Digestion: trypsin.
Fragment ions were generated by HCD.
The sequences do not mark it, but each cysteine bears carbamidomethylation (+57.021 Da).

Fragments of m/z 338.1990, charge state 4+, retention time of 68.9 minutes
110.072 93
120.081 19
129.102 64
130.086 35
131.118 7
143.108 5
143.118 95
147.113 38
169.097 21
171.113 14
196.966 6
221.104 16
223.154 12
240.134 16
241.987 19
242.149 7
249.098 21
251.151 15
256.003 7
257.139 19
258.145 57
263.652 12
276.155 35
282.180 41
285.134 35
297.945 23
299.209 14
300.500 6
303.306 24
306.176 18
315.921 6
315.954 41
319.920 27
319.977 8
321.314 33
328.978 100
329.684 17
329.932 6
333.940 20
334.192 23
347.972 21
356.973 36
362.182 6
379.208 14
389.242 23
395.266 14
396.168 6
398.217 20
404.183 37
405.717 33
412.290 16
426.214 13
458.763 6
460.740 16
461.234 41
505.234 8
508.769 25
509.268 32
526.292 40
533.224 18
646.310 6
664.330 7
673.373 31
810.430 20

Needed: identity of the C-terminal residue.
Residue: lysine (K).

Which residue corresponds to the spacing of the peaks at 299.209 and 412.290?
gap=113.081; residue=leucine or isoleucine (L/I); residue mass=113.084

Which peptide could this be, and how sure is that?
KGILQHFHIEK
Confidence: very strong, 99%

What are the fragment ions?
  147.113 y_1
  276.155 y_2
  389.242 y_3
  526.292 y_4
  263.652 y_4^2
  673.373 y_5
  810.430 y_6
  405.717 y_6^2
  306.176 y_10^4
  299.209 b_3
  412.290 b_4
  129.102 y_1-H2O
  130.086 y_1-NH3
  258.145 y_2-H2O
  509.268 y_4-NH3
  460.740 y_7-H2O^2
  461.234 y_7-NH3^2
  169.097 b_2-NH3
  282.180 b_3-NH3
  395.266 b_4-NH3
  333.940 precursor-NH3^4
  143.118 GI-CO internal
  171.113 GI internal
  223.154 HI-CO internal
  242.149 LQ internal
  251.151 HI internal
  257.139 HF-CO internal
  285.134 HF internal
  379.208 LQH internal
  398.217 FHI internal
  110.072 Imm-H
  120.081 Imm-F
  334.192 precursor-NH3^4 isotope